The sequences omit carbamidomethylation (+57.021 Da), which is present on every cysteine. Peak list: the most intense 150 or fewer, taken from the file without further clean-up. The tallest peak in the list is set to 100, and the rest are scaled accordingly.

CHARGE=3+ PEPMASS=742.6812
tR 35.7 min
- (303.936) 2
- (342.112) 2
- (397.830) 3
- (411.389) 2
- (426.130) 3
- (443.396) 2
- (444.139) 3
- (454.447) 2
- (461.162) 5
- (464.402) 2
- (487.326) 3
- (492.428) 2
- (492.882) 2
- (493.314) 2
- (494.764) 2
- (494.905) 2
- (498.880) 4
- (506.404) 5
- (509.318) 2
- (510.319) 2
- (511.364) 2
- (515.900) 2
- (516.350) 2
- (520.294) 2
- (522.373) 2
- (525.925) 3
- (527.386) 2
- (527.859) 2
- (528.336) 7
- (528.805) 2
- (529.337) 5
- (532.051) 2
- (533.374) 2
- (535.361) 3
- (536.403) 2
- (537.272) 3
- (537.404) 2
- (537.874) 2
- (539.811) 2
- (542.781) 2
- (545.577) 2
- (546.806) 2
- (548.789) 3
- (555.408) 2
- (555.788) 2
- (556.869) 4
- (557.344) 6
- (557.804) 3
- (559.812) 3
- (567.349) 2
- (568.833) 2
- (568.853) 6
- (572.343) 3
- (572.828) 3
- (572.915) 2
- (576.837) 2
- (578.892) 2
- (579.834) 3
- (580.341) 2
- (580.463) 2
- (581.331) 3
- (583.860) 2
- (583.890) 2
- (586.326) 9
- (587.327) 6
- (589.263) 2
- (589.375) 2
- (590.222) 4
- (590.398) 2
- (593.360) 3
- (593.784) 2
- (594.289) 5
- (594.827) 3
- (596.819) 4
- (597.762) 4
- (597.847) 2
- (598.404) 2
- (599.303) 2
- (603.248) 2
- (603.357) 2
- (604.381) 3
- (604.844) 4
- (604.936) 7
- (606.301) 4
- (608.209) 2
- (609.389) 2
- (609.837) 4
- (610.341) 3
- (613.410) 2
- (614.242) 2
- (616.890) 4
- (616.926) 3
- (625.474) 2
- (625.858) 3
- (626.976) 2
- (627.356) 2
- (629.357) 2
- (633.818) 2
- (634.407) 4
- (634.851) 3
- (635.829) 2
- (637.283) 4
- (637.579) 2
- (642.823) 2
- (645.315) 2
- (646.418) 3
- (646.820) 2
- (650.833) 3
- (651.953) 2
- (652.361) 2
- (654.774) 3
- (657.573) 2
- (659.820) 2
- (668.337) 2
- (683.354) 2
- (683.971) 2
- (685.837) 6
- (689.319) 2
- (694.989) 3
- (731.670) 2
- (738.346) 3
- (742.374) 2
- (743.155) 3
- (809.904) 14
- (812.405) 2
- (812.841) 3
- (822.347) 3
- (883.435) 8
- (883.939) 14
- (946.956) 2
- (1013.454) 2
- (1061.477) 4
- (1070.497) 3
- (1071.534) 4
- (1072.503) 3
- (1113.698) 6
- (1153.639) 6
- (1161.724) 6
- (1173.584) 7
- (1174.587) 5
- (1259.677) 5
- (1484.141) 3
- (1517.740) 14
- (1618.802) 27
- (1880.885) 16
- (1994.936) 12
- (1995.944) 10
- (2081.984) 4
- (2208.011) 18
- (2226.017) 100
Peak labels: y5 (586.326) | y10²⁺ (593.784) | y12²⁺ +AL (685.837) | y13 +F (1517.740) | y14 +T (1618.802) | y14²⁺ (809.904) | y15²⁺ +F (883.435) | y16 +D (1880.885) | y17 +N (1994.936) | y18 +S (2081.984) | b5 (461.162) | b11²⁺ (589.263) | y19-NH3²⁺ (1061.477) | b5-NH3 (444.139) | b6-H2O (590.222) | precursor (2226.017) | y5 13C (587.327) | y15²⁺ 13C (883.939) | y17 13C (1995.944)
Best candidate: SGSNDFTFALHGNYEPNSLR (90%)
PTMs: none | Formula: C97H140N28O33 | Explained intensity: 40% | Protein: OAR protein (CCNA_00974, A0A0H3C6X0) | Organism: Caulobacter vibrioides | Order not shown by the fragments: S1-G2, A9-L10, G12-E15, P16-R20

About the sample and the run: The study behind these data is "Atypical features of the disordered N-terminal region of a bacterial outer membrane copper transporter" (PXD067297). The sample comes from Caulobacter vibrioides NA1000. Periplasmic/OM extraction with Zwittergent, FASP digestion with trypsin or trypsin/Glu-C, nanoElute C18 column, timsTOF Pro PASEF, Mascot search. Peptides were generated by digestion with trypsin. Run on timsTOF Pro.